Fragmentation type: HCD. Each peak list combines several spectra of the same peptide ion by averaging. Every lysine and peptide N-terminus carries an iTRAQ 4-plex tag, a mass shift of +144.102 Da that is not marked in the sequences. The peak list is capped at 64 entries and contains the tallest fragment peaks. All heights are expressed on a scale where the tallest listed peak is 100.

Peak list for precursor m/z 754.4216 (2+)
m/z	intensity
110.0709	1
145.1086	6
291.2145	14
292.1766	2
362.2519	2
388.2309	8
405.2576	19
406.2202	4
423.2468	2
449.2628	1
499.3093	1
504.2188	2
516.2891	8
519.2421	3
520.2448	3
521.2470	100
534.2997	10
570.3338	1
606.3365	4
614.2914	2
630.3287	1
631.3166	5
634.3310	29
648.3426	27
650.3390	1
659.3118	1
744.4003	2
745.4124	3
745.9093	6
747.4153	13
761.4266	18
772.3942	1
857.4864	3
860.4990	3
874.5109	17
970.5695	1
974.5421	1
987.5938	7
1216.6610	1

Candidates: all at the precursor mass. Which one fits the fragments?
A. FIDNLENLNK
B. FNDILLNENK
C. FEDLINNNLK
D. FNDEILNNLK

B fits best.

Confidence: very strong
Annotation: 521.2470 b3, 634.3310 b4, 648.3426 y4, 405.2576 y2, 761.4266 y5, 874.5109 y6, 291.2145 y1, 747.4153 b5, 534.2997 y3, 516.2891 y3-H2O, 388.2309 y2-NH3, 987.5938 y7, 745.9093 precursor-NH3^2, 145.1086 cleaved tag, 631.3166 y4-NH3, 606.3365 a4, 406.2202 b2, 745.4124 precursor-H2O^2, 860.4990 b6, 857.4864 y6-NH3, 744.4003 y5-NH3, 504.2188 b3-NH3, 292.1766 b1, 970.5695 y7-NH3, 974.5421 b7, 630.3287 y4-H2O, 1216.6610 y9